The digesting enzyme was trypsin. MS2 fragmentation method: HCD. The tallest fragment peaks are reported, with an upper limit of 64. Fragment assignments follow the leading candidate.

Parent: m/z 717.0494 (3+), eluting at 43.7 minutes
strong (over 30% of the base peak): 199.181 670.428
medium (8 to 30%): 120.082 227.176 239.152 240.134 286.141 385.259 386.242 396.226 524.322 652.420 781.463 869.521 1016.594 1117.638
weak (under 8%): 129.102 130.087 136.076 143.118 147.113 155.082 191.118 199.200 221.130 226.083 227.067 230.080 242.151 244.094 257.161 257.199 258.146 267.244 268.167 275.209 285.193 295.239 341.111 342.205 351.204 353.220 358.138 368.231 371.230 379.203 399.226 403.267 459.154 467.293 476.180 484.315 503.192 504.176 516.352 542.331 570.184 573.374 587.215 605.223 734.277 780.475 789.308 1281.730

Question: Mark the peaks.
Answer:
147.113	y1
275.209	y2
403.267	y3
516.352	y4
573.374	y5
670.428	y6
869.521	y8
1016.594	y9
1117.638	y10
227.176	b2
342.205	b3
399.226	b4
129.102	y1-H2O
130.087	y1-NH3
257.199	y2-H2O
385.259	y3-H2O
386.242	y3-NH3
781.463	y7-NH3
199.181	a2
371.230	a4
155.082	int. PG
230.080	int. DN
242.151	int. IQ
244.094	int. QD
257.161	int. QK
268.167	int. PGI
286.141	int. LDG
358.138	int. QDN
396.226	int. QPGI
524.322	int. PGIQK
120.082	imm(F)
136.076	imm(Y)

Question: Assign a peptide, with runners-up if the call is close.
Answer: LLDGIQDNYTFAQPGIQKK
Confidence: high, 99%

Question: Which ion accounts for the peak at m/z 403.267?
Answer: m/z 403.267 is due to y3, that is, the last 3 residues (QKK), charge 1+.

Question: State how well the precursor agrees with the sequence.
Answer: Calculated m/z 717.0478 implies an error of +2.3 ppm.

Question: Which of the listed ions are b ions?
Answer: b2, b3 and b4.

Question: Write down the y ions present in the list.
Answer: y1, y2, y3, y4, y5, y6, y8, y9 and y10.